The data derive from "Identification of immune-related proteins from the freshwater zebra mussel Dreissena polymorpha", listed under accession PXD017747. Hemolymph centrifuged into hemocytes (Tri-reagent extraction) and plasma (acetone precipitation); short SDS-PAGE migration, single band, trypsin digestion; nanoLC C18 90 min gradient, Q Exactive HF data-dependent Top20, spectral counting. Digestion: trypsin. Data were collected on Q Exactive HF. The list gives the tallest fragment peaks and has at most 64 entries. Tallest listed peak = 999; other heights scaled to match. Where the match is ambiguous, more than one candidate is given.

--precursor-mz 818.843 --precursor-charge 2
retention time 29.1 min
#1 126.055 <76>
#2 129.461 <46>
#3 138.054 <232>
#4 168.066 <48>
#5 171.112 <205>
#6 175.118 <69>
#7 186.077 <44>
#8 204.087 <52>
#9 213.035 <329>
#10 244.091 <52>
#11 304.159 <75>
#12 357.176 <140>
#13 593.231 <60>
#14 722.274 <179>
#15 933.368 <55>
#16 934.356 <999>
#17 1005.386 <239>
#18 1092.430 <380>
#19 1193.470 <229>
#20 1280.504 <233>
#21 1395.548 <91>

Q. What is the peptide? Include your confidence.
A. IGADSTSAPN[+0.9840]EC[+57.0215]EER
Conf.: confident

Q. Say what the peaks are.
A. 171.112 (b2), 175.118 (y1), 244.091 (int(GAD)), 304.159 (y2), 357.176 (b4), 593.231 (y4), 722.274 (y5), 934.356 (y7), 1005.386 (y8), 1092.430 (y9), 1193.470 (y10), 1280.504 (y11), 1395.548 (y12)

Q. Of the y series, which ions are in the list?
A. y1, y2, y4, y5, y7, y8, y9, y10, y11 and y12.

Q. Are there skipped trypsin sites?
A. No site was missed.